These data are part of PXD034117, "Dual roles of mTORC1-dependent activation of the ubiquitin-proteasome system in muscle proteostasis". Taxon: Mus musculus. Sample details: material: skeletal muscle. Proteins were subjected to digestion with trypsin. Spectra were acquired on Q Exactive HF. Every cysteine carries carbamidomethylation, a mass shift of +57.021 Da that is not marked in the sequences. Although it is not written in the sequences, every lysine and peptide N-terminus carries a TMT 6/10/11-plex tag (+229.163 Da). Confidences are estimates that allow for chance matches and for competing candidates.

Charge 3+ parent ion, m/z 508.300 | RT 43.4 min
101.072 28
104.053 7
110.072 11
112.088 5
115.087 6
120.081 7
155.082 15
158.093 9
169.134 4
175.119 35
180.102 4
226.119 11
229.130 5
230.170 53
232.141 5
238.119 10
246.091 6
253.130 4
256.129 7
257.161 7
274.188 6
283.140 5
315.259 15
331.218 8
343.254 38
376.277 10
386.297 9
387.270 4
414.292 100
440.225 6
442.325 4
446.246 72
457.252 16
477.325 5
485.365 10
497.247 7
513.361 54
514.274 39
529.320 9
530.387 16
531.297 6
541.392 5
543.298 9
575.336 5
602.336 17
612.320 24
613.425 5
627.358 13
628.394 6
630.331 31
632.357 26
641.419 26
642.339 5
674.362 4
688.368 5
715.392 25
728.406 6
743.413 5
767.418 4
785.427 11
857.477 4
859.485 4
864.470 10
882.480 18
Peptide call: IAVQPGTLGPQGR
Confidence in the match: 90%
Other candidates: n/a
Mods: only the fixed ones; Elemental formula: C64[13C]4H116N19[15N]O19; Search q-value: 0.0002; Taxon: Mus musculus; Neutral mass: 1521.878 Da; Order taken from the database: P10-Q11
Fragment annotation:
* 175.12 = y1
* 232.14 = y2
* 457.25 = y4
* 229.13 = y4++
* 514.27 = y5
* 627.36 = y6
* 728.41 = y7
* 785.43 = y8
* 882.48 = y9
* 343.25 = b1
* 414.29 = b2
* 513.36 = b3
* 641.42 = b4
* 158.09 = y1-NH3
* 440.23 = y4-NH3
* 497.25 = y5-NH3
* 767.42 = y8-H2O
* 864.47 = y9-H2O
* 315.26 = a1
* 386.30 = a2
* 485.37 = a3
* 613.43 = a4
* 155.08 = int(PG)
* 226.12 = int(QP)
* 238.12 = int(PGT-H2O)
* 256.13 = int(PGT)
* 283.14 = int(QPG)
* 101.07 = imm Q
* 112.09 = imm R-NH3
* 230.17 = whole tag
Probably co-isolated: TDPSIM(+15.99)GGMIVR, charge 3, m/z 507.94; its peaks: y2 274.19, y3 387.27, b2 446.25, b3 543.30, y5 575.34, b4 630.33, y6 632.36, b5 743.41